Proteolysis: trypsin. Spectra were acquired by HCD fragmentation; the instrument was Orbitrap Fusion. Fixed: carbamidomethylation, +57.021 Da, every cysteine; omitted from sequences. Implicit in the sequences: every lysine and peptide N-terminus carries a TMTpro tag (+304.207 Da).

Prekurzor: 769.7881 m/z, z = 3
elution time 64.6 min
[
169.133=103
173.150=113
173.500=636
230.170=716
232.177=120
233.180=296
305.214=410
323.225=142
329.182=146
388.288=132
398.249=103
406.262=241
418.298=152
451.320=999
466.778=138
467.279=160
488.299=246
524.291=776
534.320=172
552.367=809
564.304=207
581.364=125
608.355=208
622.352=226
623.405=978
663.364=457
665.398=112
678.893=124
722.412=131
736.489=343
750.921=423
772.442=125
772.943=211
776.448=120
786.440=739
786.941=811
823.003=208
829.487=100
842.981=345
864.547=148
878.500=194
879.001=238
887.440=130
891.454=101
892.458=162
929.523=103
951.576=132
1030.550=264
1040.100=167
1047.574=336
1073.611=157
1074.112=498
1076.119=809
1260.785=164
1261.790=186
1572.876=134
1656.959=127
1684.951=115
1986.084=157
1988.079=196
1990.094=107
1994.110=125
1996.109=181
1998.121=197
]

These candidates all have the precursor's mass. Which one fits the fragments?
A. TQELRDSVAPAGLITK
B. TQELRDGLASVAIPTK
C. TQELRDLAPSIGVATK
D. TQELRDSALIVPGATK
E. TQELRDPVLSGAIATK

Select E (TQELRDPVLSGAIATK).

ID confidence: 99%
Ions assigned: y(1) 451.320; y(2) 552.367; y(3) 623.405; y(4) 736.489; y(6) 864.547; y(7) 951.576; y(10) 1260.785; y(13)++ 823.003; b(1) 406.262; b(2) 534.320; b(3) 663.364; b(4) 776.448; b(5)++ 466.778; b(6) 1047.574; b(6)++ 524.291; b(8)++ 622.352; b(9)++ 678.893; b(10)++ 722.412; b(11)++ 750.921; b(12)++ 786.440; b(13) 1684.951; b(13)++ 842.981; b(14)++ 878.500; b(6)-NH3 1030.550; b(7)-NH3++ 564.304; a(13) 1656.959; internal LSGA 329.182; tag ion 305.214; b(5)++ M+1 467.279; b(12)++ M+1 786.941; b(14)++ M+1 879.001; y(10) M+1 1261.790